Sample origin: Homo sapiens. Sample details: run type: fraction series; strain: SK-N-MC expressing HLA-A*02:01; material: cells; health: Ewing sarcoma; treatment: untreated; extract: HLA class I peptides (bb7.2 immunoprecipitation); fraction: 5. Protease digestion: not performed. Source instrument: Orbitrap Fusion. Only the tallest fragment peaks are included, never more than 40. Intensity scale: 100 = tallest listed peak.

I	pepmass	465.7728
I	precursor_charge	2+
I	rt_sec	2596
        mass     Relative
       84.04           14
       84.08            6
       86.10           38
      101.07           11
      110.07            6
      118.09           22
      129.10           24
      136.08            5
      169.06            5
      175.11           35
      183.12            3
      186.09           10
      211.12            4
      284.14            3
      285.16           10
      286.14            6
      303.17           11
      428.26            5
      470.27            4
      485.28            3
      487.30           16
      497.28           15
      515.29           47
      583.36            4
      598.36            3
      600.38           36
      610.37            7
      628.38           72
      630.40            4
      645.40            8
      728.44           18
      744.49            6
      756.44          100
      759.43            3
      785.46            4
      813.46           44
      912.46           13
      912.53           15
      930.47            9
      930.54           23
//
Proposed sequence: RALSSIQGV
P(correct): 99%
Modified residues: none
Molecular formula: C39H71N13O13
Monoisotopic mass: 929.5294 Da
Mass error: +1.7 ppm
Share of listed intensity explained: 82%
Source protein: Fanconi anemia core complex-associated protein 100 (FAAP100, Q0VG06)
Position in protein: 749-757
Observed mass: 929.531 Da
Residues the ladder does not order: R1-S4
Fragment matches: y1+ 118.09; y2+ 175.11; y3+ 303.17; b4+ 428.26; b5+ 515.29; b6+ 628.38; b7+ 756.44; b8+ 813.46; y3-H2O+ 285.16; y3-NH3+ 286.14; b2-NH3+ 211.12; b5-H2O+ 497.28; b6-H2O+ 610.37; a5+ 487.30; a6+ 600.38; a7+ 728.44; a8+ 785.46; p+ 930.54; internal-QG 186.09; imm(Q-NH3) 84.04; imm(L/I) 86.10; imm(Q) 101.07